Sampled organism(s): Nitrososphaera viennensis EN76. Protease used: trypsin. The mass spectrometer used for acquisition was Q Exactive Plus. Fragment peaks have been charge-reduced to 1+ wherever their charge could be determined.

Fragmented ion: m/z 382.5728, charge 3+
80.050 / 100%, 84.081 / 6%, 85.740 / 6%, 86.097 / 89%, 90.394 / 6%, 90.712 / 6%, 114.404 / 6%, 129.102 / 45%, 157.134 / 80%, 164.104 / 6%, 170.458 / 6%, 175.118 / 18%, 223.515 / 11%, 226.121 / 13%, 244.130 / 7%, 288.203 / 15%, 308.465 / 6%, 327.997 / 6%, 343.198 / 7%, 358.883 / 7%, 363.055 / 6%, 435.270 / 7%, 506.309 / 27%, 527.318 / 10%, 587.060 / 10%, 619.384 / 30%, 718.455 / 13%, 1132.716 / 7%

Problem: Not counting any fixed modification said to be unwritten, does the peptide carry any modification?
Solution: Negative.

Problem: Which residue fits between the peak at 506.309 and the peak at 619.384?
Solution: The spacing of 113.075 matches leucine or isoleucine (L/I), whose residue mass is 113.084.

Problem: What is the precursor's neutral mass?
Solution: Taking the proton mass 1.00728 off the m/z and then multiplying by 3 gives 1144.697 Da.

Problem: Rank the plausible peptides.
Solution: AIDKVLAFLR, high

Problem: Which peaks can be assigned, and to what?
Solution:
84.08,immonium K-NH3
86.10,immonium L/I
157.13,a2
175.12,y1
244.13,internal-DK
288.20,y2
343.20,internal-DKV
435.27,y3
506.31,y4
527.32,b5
619.38,y5
718.46,y6

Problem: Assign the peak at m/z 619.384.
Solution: The peak at m/z 619.384 comes from y5, that is, the last 5 residues (LAFLR), charge 1+.

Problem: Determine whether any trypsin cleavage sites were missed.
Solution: After K4; 1 in total.

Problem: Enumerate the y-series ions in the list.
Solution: y1, y2, y3, y4, y5 and y6.